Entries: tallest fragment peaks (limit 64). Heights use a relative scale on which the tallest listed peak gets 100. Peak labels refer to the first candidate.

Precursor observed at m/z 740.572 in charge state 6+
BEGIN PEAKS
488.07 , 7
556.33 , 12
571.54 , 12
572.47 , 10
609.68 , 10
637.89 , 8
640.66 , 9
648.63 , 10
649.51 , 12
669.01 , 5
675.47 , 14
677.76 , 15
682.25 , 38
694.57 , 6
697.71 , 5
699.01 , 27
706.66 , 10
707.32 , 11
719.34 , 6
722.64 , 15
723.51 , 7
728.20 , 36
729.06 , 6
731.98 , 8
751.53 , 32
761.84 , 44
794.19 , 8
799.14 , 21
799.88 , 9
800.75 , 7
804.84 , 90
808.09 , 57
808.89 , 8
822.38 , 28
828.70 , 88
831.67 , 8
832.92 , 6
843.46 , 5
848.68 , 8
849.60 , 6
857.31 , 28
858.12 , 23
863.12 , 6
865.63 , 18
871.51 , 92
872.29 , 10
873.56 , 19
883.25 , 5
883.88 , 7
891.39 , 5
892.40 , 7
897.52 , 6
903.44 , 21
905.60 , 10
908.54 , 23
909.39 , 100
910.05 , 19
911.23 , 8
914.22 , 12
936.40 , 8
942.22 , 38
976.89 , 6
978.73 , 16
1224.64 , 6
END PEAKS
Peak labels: 556.33: b10^2+ | 694.57: b12^2+ | 728.20: y20^3+ | 731.98: y13^2+ | 751.53: b13^2+ | 761.84: y21^3+ | 804.84: y22^3+ | 808.09: b14^2+ | 828.70: y23^3+ | 871.51: y24^3+ | 909.39: y25^3+ | 914.22: b16^2+ | 942.22: y26^3+ | 978.73: b17^2+ | 1224.64: b11
Possible sequences:
* FGEPSK(+8)EAQEIYNIVLEAETSAIQAIK(+8)PGIPLK(+8)DIDHIAR(+10) (prob. 0.90)
Modifications: a heavy SILAC label on K6, a heavy SILAC label on K27, a heavy SILAC label on K33 and a heavy SILAC label on R40
Share of listed intensity explained: 52%
Precursor neutral mass: 4437.388 Da

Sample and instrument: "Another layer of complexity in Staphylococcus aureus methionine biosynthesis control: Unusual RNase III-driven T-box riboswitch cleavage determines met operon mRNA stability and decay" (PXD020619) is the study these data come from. The sample derives from Staphylococcus aureus subsp. aureus str. Newman. Digestion: trypsin. The fragments were produced by CID. Expect fragment mass errors of up to 0.5 m/z.